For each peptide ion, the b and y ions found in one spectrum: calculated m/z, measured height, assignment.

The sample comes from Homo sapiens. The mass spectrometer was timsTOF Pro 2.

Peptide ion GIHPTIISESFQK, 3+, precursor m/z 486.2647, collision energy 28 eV
275.171 235 y2
308.172 310 b3
419.719 545 y7^2
422.240 368 y3
506.272 350 b5
509.272 333 y4
575.311 594 y10^2
619.356 735 b6
638.314 244 y5
725.346 999 y6
732.440 448 b7
819.472 261 b8
838.430 342 y7

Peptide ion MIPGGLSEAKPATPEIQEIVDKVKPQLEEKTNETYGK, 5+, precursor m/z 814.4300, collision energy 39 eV
245.132 496 b2
535.262 999 y9^2
675.858 790 b14^2
711.331 542 y6
740.379 731 b15^2
768.881 862 y13^2
812.378 679 y7
1053.557 842 y18^2
1152.608 470 b12
1198.559 536 y10
1238.650 758 y21^2

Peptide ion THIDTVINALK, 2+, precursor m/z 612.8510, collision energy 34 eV
239.114 570 b2
352.198 999 b3
445.277 515 y4
467.225 624 b4
558.361 217 y5
568.273 515 b5
657.429 457 y6
667.341 601 b6
758.477 434 y7
780.425 402 b7
873.504 646 y8
894.468 389 b8
965.505 638 b9
986.588 786 y9
1078.589 344 b10